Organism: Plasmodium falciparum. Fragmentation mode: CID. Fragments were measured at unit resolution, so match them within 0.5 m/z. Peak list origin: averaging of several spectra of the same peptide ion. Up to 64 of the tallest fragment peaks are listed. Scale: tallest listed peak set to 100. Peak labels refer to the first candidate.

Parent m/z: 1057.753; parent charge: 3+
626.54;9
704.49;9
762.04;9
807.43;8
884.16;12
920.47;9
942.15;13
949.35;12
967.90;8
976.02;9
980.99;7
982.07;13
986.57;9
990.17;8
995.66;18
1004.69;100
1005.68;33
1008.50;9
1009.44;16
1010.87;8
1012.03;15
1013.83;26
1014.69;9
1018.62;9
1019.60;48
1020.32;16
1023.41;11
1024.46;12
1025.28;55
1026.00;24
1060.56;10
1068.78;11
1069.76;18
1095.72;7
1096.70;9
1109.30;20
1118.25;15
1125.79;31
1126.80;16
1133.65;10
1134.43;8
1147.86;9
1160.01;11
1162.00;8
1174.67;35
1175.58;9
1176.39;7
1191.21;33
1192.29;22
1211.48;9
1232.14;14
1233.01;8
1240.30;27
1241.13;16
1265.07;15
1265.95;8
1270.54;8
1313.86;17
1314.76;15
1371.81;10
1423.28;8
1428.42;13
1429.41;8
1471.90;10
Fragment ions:
626.54	y5
704.49	y11²⁺
762.04	y12²⁺
1118.25	y18²⁺
1174.67	y19²⁺
1240.30	y20²⁺
1313.86	y21²⁺
1428.42	y23²⁺
1471.90	y24²⁺
1019.60	y25³⁺
1125.79	y19-H3PO4²⁺
1191.21	y20-H3PO4²⁺
1004.69	y17-H3PO4²⁺ or b17-H2O²⁺
1025.28	precursor-H3PO4³⁺
Best hit: DNSNDFMLEGS[+79.9663]DEDDTC[+57.0215]YELDTLHKK 0.90
PTMs: phosphorylation on S11 and carbamidomethylation on C17; Molecular formula: C127H192N33O56PS2; Calculated mass: 3170.2370 Da; Intensity explained: 40%; Bonds covered: 10 of 25